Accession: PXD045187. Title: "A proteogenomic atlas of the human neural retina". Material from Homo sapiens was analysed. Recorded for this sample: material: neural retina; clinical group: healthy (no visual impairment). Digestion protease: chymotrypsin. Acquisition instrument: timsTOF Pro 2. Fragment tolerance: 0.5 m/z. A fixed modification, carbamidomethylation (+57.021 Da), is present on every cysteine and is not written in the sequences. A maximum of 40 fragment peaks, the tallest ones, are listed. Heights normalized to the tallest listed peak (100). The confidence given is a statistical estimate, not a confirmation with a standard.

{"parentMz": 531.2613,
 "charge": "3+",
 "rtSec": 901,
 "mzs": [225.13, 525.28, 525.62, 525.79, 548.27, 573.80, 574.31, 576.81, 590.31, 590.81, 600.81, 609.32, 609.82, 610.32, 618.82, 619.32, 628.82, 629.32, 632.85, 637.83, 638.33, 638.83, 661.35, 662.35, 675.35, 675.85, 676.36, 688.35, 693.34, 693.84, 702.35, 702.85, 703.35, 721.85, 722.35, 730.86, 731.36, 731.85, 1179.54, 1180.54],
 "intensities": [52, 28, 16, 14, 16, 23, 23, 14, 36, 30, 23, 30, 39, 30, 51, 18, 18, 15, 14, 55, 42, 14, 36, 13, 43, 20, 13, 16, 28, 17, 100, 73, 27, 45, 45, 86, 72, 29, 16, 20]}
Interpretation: SHPPEIKDQGGAGEGL
Estimated probability: 99%
Elemental formula: C67H106N20O25
Matched intensity: 42%
Backbone bonds with an ion: 9 of 15
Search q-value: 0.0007
From protein: Microtubule-associated protein 2 (MAP2, P11137)
Position in protein: 26-41
Species: Homo sapiens
Measured neutral mass: 1590.762 Da
Cleavage: one end was not made by the enzyme
Peak labels: {"688.35": "y8", "225.13": "b2", "548.27": "b5", "661.35": "b6", "573.80": "b11^2", "609.32": "b12^2", "637.83": "b13^2", "702.35": "b14^2", "730.86": "b15^2", "628.82": "b13-H2O^2", "693.34": "b14-H2O^2", "721.85": "b15-H2O^2", "525.28": "p-H2O^3", "662.35": "b6 M+1"}